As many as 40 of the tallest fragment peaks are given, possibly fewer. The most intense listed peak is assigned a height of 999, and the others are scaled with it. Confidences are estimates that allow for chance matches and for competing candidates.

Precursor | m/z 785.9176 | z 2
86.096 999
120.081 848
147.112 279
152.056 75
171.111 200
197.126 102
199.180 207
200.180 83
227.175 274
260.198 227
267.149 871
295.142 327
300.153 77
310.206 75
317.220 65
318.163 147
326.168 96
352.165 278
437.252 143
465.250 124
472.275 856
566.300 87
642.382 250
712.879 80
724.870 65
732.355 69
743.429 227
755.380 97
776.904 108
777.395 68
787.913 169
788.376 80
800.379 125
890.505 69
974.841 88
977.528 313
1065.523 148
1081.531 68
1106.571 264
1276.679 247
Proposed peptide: FFGLESFTGLPDLK
Est. probability: 90%
Runners-up: -
Modified residues: none; Calculated monoisotopic mass: 1569.8079 Da; Explained intensity: 77%; Cleavages seen: 10 of 13; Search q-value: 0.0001; Protein's organism: Pseudomonas taiwanensis; Neutral mass: 1569.821 Da; Residues whose order the peaks leave open: G9-L10, P11-D12
Peak identities:
86.096 999 L/I immonium
120.081 848 F immonium
147.112 279 y1
152.056 75 unknown
171.111 200 internal GL
197.126 102 unknown
199.180 207 unknown
200.180 83 unknown
227.175 274 unknown
260.198 227 y2
267.149 871 a2
295.142 327 b2
300.153 77 internal GLE
310.206 75 unknown
317.220 65 unknown
318.163 147 unknown
326.168 96 internal LPD
352.165 278 b3
437.252 143 a4
465.250 124 b4
472.275 856 y4
566.300 87 unknown
642.382 250 y6
712.879 80 unknown
724.870 65 unknown
732.355 69 unknown
743.429 227 y7
755.380 97 unknown
776.904 108 precursor-H2O 2+
777.395 68 precursor-NH3 2+
787.913 169 unknown
788.376 80 unknown
800.379 125 unknown
890.505 69 y8
974.841 88 unknown
977.528 313 y9
1065.523 148 unknown
1081.531 68 b10-H2O
1106.571 264 y10
1276.679 247 y12

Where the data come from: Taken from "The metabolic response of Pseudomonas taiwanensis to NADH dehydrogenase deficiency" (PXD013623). The biological material was derived from Pseudomonas taiwanensis. Conditions of this sample: strain: VLB120; material: cells. The digest was prepared with trypsin. The mass spectrometer was 6550 iFunnel Q-TOF LC/MS.